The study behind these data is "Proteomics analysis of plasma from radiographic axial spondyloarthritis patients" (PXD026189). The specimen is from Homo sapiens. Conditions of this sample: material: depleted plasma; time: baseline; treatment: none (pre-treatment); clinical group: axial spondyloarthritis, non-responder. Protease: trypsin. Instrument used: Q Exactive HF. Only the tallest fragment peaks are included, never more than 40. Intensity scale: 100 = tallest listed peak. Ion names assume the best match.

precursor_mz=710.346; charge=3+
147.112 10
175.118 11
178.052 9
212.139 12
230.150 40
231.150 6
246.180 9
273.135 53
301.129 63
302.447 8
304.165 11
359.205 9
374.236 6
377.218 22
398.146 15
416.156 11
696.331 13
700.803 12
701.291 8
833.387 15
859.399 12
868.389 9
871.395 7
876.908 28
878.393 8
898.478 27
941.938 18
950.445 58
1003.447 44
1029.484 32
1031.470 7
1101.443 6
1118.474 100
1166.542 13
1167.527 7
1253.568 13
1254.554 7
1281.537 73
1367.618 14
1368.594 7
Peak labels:
147.112,y1
230.150,y2-H2O
868.389,b15-H2O 2+
871.395,b8
Candidates:
- FSGQLNSHGC[Carbamidomethyl]FYQQVKTK | 60%
Likely interfering peptide: HYDGSYSTFGER, charge 2, m/z 709.80; its peaks: y1 175.118, b2 301.129, b3 416.156, y6 696.331, y7 859.399, y9 1003.447, y10 1118.474, y11 1281.537